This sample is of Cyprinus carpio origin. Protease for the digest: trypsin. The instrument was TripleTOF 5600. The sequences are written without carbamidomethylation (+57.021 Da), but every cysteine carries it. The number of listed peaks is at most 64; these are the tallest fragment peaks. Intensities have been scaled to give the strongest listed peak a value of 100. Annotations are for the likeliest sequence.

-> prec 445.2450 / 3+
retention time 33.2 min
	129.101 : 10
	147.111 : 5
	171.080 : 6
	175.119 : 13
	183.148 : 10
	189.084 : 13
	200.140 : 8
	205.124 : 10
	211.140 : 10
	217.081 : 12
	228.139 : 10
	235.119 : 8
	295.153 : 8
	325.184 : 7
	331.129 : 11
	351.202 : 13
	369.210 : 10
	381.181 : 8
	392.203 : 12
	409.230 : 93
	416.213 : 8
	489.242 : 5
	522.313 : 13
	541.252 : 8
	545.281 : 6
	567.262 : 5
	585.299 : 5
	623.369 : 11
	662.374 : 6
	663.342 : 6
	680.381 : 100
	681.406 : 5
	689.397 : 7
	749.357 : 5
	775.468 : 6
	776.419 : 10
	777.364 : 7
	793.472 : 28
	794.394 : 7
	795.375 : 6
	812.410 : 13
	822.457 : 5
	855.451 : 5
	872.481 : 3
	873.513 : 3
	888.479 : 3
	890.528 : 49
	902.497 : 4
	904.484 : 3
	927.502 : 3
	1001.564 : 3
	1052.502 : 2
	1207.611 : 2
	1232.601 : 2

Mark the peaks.
y1 (175.119); y3 (409.230); y4 (522.313); y5 (623.369); y6 (680.381); y7 (793.472); y8 (890.528); b2 (217.081); b3 (331.129); b5 (541.252); b8 (812.410); y2-NH3 (295.153); y3-NH3 (392.203); y6-H2O (662.374); y7-H2O (775.468); b8-H2O (794.394); b8-NH3 (795.375); a2 (189.084); int. PH (235.119); int. NLP (325.184); int. PLGT (369.210)

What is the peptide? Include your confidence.
TDNLPLGTIPHR, confident, 99%

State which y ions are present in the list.
y1, y3, y4, y5, y6, y7 and y8.

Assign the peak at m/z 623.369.
The peak at m/z 623.369 comes from y5, that is, the last 5 residues (TIPHR), charge 1+.

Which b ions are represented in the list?
b2, b3, b5 and b8.